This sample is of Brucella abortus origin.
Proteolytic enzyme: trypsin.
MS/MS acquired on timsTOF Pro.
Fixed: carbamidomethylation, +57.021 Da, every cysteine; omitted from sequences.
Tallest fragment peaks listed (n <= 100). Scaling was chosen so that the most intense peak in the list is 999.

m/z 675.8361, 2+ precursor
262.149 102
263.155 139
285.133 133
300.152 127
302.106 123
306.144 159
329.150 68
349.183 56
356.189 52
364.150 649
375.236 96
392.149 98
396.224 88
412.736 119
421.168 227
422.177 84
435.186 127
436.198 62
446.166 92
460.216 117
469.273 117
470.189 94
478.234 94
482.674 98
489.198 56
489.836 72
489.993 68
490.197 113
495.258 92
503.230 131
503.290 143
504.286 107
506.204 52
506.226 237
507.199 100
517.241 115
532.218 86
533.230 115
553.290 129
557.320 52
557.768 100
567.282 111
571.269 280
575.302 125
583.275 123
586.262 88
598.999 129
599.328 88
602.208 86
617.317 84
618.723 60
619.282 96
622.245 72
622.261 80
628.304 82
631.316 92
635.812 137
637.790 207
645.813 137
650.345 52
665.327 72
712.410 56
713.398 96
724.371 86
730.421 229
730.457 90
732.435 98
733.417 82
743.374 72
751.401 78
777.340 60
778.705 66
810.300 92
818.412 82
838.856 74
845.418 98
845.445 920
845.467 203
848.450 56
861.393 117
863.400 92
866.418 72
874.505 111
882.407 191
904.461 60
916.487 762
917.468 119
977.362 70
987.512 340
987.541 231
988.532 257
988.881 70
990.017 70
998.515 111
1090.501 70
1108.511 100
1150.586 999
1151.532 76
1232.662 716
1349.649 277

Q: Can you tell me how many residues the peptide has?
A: Number of residues: 12.

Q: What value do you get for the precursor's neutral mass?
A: Take the m/z, subtract 1.00728, multiply what remains by 2, and you get 1349.658 Da.

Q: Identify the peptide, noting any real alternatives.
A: AEYAADLNQISR
Posterior probability: 99%

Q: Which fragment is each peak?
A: 262.149: y2, 300.152: internal ADL, 306.144: internal YAA, 356.189: internal LNQ, 364.150: b3, 375.236: y3, 435.186: b4, 469.273: internal LNQI, 503.290: y4, 506.226: b5, 567.282: y10-NH3++, 599.328: y5-H2O, 631.316: y11-H2O++, 712.410: y6-H2O, 713.398: y6-NH3, 730.421: y6, 845.445: y7, 916.487: y8, 987.512: y9, 1150.586: y10

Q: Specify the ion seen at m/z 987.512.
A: Assignment for m/z 987.512: y9, i.e. the last 9 residues (AADLNQISR), charge 1+.

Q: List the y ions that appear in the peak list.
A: y2, y3, y4, y6, y7, y8, y9 and y10.

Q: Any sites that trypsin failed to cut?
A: None.

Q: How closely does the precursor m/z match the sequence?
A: Calculated m/z 675.8360 implies an error of +0.1 ppm.